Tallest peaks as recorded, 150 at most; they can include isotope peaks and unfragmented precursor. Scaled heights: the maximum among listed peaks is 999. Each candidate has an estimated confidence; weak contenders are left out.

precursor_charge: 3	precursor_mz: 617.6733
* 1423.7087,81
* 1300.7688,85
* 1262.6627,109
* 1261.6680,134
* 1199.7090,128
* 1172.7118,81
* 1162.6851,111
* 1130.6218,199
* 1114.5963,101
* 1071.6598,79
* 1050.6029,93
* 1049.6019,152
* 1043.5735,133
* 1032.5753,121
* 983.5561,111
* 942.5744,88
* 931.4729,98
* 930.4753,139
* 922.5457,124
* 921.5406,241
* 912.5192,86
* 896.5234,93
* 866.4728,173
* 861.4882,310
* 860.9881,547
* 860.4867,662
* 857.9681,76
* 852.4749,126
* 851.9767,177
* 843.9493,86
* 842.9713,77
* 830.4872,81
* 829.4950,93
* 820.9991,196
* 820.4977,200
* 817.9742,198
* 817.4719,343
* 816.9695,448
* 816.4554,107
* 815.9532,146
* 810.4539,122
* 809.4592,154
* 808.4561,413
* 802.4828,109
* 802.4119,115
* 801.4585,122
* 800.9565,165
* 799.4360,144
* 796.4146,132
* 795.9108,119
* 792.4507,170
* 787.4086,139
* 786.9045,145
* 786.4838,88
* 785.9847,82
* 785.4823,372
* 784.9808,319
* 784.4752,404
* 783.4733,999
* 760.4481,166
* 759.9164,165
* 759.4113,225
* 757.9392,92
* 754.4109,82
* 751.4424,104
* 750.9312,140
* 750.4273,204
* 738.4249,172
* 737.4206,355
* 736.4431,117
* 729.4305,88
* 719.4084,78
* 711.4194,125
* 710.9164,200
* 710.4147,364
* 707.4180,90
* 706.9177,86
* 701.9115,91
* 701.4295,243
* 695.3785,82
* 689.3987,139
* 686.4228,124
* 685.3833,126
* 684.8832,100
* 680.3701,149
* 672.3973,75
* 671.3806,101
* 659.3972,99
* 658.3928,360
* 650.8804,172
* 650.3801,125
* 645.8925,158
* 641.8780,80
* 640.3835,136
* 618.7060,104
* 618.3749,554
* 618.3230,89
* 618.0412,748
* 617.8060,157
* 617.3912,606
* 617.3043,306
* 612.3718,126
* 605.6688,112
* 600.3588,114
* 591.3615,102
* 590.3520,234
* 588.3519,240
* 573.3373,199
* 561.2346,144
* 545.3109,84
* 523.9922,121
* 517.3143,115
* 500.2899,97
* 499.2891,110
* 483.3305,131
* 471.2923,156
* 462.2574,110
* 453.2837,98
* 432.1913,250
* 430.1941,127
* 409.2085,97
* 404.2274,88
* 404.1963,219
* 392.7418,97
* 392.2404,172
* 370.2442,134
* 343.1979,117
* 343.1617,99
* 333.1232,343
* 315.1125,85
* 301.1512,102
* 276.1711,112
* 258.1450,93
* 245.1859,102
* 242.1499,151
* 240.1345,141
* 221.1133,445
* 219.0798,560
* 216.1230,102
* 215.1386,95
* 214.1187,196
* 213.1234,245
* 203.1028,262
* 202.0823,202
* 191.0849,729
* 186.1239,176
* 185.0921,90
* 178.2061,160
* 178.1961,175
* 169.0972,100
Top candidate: MSNVEKIQLAFKQITT, firm, 99%
Mods: none | Formula: C82H139N21O25S | Calculated monoisotopic mass: 1849.9972 Da | Share of listed intensity explained: 49% | Bonds covered: 15 of 15 | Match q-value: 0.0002 | Protein match: Uncharacterized protein (LOC112291799, A0A2K1JIX3) | Residues: 25-40 | Taxon: Physcomitrium patens | Observed mass: 1849.998 Da | Stretches of unproven order: none
Labelled peaks:
186.12: int NV-CO
191.08: a2
202.08: int SN
203.10: y2-H2O
214.12: int NV
215.14: int IT
219.08: b2
221.11: y2
240.13: int EK-H2O
242.15: int IQ
258.15: int EK
276.17: int FK
301.15: int SNV
315.11: b3-H2O
333.12: b3
343.16: int NVE
343.20: int QIT
370.24: int KIQ
404.20: a4
404.23: int FKQ
430.19: int SNVE
432.19: b4
462.26: y4
471.29: int KQIT
483.33: int KIQL
499.29: int EKIQ
517.31: int FKQI
561.23: b5
573.34: y10-NH3++
590.35: y5
645.89: y11++
695.38: b12++
710.41: y12++
710.92: y12++ M+1
711.42: y12++ M+2
719.41: y6-H2O
737.42: y6
738.42: y6 M+1
751.44: y13-NH3++
759.41: b13++
759.92: b13++ M+1
802.41: b7
808.46: y7
809.46: y7 M+1
815.95: b14++
816.46: b14++ M+1
816.97: y14++
817.47: y14++ M+1
817.97: y14++ M+2
851.98: y15-NH3++
852.47: y15-NH3++ M+1
857.97: b15-NH3++
860.49: y15++
860.99: y15++ M+1
861.49: y15++ M+2
866.47: b15++
921.54: y8
922.55: y8 M+1
930.48: b8
931.47: b8 M+1
1032.58: y9-NH3
1049.60: y9
1050.60: y9 M+1
1114.60: b10
1162.69: y10
1261.67: b11
1262.66: b11 M+1

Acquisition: Sample organism: Physcomitrium patens. The sample: material: gametophore; extract: endogenous peptides. Enzyme: none (no digestion step). Which instrument and fragmentation? Q Exactive HF and HCD.